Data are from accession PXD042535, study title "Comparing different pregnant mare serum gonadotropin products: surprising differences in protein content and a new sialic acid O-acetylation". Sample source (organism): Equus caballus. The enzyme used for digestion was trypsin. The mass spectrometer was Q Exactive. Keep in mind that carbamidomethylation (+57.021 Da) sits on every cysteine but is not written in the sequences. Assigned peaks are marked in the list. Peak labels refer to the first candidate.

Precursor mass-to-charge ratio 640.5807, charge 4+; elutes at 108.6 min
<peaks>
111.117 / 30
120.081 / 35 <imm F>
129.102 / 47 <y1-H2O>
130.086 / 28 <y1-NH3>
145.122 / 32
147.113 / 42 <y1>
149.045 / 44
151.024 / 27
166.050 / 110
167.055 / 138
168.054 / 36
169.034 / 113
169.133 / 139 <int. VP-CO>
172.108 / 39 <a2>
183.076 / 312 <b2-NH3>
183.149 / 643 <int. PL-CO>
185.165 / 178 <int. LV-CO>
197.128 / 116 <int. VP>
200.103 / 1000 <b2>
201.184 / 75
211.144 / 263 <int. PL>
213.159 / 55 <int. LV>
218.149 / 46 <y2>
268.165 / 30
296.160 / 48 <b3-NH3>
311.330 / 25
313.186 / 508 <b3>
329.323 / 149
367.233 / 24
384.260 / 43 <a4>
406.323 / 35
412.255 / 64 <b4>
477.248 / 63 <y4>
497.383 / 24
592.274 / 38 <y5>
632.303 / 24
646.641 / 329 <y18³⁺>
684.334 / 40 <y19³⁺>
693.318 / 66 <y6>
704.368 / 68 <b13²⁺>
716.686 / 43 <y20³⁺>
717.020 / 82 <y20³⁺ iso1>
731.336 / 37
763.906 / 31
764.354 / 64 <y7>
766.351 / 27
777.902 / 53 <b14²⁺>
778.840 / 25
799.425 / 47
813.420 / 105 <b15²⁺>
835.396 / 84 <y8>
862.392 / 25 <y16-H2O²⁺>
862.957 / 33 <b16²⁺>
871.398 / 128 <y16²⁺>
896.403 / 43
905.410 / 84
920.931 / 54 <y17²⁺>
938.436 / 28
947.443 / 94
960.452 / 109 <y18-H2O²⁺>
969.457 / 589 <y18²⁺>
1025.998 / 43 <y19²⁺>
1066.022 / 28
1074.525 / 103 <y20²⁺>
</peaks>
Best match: AQLVPLPVSVHVEFAVAATDCVAK plus a calcium ion in place of two protons (+37.947 Da), site not determined
Conf.: 90%
Observed mass: 2558.294 Da